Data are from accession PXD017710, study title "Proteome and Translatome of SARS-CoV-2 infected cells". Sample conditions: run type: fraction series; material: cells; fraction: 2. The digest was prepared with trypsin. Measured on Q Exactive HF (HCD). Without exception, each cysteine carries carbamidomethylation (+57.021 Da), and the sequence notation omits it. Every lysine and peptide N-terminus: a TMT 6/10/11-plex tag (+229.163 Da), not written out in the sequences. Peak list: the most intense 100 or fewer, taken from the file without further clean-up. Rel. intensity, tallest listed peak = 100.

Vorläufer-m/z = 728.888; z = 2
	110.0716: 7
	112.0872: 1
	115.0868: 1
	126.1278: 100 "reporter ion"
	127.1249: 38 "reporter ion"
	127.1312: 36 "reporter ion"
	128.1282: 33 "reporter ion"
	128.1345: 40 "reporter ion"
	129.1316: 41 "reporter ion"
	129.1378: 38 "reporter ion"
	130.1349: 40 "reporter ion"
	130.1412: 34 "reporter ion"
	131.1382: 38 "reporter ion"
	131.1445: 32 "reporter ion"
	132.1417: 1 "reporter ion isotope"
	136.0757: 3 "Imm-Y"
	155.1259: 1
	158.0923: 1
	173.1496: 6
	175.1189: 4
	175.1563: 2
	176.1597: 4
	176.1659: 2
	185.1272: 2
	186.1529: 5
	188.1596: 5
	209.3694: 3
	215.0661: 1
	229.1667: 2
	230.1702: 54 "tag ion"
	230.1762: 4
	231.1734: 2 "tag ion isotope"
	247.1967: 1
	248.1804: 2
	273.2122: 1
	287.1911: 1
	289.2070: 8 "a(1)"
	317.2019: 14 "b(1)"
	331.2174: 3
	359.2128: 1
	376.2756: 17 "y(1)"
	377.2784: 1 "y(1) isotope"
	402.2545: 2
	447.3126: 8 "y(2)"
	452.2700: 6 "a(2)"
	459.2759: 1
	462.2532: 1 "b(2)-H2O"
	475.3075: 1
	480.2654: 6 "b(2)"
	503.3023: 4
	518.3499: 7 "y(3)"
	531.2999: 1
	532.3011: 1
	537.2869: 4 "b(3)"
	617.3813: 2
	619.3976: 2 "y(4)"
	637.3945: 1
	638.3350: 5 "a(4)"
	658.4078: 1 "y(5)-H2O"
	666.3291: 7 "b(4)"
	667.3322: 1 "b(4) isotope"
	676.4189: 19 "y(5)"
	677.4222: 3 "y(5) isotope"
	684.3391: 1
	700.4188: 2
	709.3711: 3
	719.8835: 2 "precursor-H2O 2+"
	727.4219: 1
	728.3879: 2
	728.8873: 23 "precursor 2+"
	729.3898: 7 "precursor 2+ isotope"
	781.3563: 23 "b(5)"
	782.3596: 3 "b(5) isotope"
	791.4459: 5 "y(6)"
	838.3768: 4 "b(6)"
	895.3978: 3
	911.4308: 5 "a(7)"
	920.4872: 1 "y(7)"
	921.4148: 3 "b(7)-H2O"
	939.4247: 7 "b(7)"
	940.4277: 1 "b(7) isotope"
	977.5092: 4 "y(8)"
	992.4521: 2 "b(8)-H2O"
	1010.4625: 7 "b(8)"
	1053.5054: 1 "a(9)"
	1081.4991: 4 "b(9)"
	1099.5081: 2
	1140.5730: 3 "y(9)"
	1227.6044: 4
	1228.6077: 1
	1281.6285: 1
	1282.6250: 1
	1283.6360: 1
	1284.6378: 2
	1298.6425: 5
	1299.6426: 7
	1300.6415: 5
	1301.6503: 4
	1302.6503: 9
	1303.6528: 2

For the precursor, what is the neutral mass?
1455.761 Da [(m/z − 1.00728) × 2].

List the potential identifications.
SYGEDGTAAK
Conf.: confident
Also possible: none

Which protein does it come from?
Midasin (MDN1, Q9NU22), residues 4587 to 4596.

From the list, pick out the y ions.
y1, y2, y3, y4, y5, y6, y7, y8 and y9.

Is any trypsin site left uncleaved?
Count: 0.